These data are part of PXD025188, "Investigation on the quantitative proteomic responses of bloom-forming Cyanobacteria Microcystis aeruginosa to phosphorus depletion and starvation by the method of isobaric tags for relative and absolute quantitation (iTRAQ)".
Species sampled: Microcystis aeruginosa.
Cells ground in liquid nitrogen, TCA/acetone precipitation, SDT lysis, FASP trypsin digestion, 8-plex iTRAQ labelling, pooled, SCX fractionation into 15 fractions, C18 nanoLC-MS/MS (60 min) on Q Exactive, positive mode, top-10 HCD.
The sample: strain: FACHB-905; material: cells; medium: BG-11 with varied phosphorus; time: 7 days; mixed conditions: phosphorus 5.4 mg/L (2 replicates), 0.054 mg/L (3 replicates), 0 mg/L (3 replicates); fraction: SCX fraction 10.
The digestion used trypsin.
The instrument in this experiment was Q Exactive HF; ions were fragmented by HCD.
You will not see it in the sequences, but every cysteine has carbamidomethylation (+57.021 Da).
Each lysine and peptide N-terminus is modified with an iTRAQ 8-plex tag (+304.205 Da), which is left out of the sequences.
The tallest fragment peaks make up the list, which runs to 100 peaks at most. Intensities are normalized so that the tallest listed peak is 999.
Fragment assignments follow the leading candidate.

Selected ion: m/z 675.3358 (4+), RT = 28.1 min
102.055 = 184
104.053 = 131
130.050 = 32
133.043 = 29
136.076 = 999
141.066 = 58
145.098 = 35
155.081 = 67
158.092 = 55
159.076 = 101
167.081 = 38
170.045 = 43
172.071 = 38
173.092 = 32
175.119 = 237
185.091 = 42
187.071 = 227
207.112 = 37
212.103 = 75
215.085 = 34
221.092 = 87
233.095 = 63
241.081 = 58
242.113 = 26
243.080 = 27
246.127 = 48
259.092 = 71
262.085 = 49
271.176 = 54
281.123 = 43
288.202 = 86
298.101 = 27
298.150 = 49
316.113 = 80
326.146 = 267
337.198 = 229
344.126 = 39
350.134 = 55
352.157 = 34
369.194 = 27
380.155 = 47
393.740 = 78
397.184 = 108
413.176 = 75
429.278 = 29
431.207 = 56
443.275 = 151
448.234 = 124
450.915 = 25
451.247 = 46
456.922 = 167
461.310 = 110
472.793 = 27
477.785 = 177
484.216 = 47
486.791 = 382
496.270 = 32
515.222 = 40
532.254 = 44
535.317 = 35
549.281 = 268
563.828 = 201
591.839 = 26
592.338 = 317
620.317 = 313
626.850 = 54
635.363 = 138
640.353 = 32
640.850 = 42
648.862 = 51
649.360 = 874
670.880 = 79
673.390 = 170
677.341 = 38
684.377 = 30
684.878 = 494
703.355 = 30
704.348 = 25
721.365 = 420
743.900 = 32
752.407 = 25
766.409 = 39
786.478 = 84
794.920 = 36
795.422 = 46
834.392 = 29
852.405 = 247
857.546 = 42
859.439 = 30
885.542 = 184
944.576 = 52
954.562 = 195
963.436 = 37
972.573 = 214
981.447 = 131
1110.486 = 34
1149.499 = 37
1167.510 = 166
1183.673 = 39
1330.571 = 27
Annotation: 175.12 y1; 288.20 y2; 448.23 y3; 549.28 y4; 620.32 y5; 721.37 y6; 852.41 y7; 981.45 y8; 1110.49 y9; 1167.51 y10; 1330.57 y11; 461.31 b1; 673.39 b3; 337.20 b3²⁺; 786.48 b4; 393.74 b4²⁺; 885.54 b5; 443.28 b5²⁺; 972.57 b6; 486.79 b6²⁺; 535.32 b7²⁺; 563.83 b8²⁺; 1183.67 b9; 592.34 b9²⁺; 649.36 b10²⁺; 684.88 b11²⁺; 766.41 b12²⁺; 794.92 b13²⁺; 859.44 b14²⁺; 158.09 y1-NH3; 271.18 y2-NH3; 431.21 y3-NH3; 532.25 y4-NH3; 703.36 y6-H2O; 834.39 y7-H2O; 963.44 y8-H2O; 1149.50 y10-H2O; 954.56 b6-H2O; 477.79 b6-H2O²⁺; 640.35 b10-H2O²⁺; 640.85 b10-NH3²⁺; 857.55 a5; 944.58 a6; 145.10 internal-TA-CO; 155.08 internal-PG; 159.08 internal-GE-CO; 167.08 internal-SP-H2O; 172.07 internal-GN; 173.09 internal-TA; 185.09 internal-SP; 187.07 internal-GE; 212.10 internal-PGG; 215.09 internal-MT-H2O; 221.09 internal-YG; 233.10 internal-MT; 241.08 internal-EE-H2O; 242.11 internal-SPG; 259.09 internal-EE; 262.09 internal-TC; 298.10 internal-GEE-H2O; 316.11 internal-GEE; 326.15 internal-PGGN; 350.13 internal-YGE; 397.18 internal-PGGNA; 102.06 immonium E; 104.05 immonium M; 133.04 immonium C(cam); 136.08 immonium Y; 795.42 b13²⁺ iso1
Top hit: RPDIVSPGGNAYGEEMTATCLR (prob. 99%)
Calculated mass: 2697.3157 Da | Bonds covered: 20 of 21 | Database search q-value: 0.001 | Protein: Allophycocyanin alpha chain (apcA, B0JRU9) | Species: Microcystis aeruginosa | Neutral mass: 2697.314 Da